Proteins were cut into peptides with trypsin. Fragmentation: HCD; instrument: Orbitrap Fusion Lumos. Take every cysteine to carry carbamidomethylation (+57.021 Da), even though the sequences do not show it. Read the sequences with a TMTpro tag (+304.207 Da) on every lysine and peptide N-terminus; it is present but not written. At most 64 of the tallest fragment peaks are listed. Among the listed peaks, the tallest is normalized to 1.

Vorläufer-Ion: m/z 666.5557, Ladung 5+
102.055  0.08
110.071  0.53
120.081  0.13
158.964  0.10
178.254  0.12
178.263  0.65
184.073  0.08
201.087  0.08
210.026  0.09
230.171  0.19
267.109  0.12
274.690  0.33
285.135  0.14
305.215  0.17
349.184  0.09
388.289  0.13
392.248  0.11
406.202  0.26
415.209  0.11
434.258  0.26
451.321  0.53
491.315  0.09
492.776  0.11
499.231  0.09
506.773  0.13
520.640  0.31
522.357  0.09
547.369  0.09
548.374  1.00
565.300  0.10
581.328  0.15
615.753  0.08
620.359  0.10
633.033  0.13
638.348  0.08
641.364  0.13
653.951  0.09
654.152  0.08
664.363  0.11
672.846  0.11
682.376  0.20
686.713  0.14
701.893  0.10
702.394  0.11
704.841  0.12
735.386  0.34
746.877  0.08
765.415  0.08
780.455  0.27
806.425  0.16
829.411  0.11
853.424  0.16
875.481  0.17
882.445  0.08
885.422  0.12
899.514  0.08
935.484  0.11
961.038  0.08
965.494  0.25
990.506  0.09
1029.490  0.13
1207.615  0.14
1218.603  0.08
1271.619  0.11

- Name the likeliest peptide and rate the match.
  {"EFTM(+15.99)AEIEHFVDPTEKDHPK": "99%"}

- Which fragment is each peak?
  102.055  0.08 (imm(E))
110.071  0.53 (imm(H))
120.081  0.13 (imm(F))
158.964  0.10 (unknown)
178.254  0.12 (unknown)
178.263  0.65 (unknown)
184.073  0.08 (unknown)
201.087  0.08 (AE internal)
210.026  0.09 (unknown)
230.171  0.19 (unknown)
267.109  0.12 (EH internal)
274.690  0.33 (y2^2)
285.135  0.14 (HF internal)
305.215  0.17 (whole tag)
349.184  0.09 (unknown)
388.289  0.13 (unknown)
392.248  0.11 (unknown)
406.202  0.26 (unknown)
415.209  0.11 (unknown)
434.258  0.26 (b1)
451.321  0.53 (y1)
491.315  0.09 (unknown)
492.776  0.11 (unknown)
499.231  0.09 (HFVD internal)
506.773  0.13 (unknown)
520.640  0.31 (y8^3)
522.357  0.09 (unknown)
547.369  0.09 (unknown)
548.374  1.00 (y2)
565.300  0.10 (unknown)
581.328  0.15 (b2)
615.753  0.08 (unknown)
620.359  0.10 (unknown)
633.033  0.13 (unknown)
638.348  0.08 (unknown)
641.364  0.13 (unknown)
653.951  0.09 (unknown)
654.152  0.08 (unknown)
664.363  0.11 (b3-H2O)
672.846  0.11 (unknown)
682.376  0.20 (b3)
686.713  0.14 (y12^3)
701.893  0.10 (unknown)
702.394  0.11 (unknown)
704.841  0.12 (b9^2)
735.386  0.34 (unknown)
746.877  0.08 (unknown)
765.415  0.08 (b4-CH4SO)
780.455  0.27 (y8^2)
806.425  0.16 (unknown)
829.411  0.11 (b4)
853.424  0.16 (unknown)
875.481  0.17 (PTEKD internal)
882.445  0.08 (b5-H2O)
885.422  0.12 (b12^2)
899.514  0.08 (unknown)
935.484  0.11 (unknown)
961.038  0.08 (y11^2)
965.494  0.25 (b6-CH4SO)
990.506  0.09 (unknown)
1029.490  0.13 (b6)
1207.615  0.14 (b8-CH4SO)
1218.603  0.08 (unknown)
1271.619  0.11 (b8)

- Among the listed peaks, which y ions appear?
  y1, y2, y8, y11 and y12.

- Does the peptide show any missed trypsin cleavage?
  The missed-cleavage count is 1, with no cut after K16.

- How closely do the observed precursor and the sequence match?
  The theoretical value, m/z 666.5526, yields a relative error of +4.6 ppm.

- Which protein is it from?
  Glycine--tRNA ligase (Gars1, Q9CZD3), residues 335 to 354.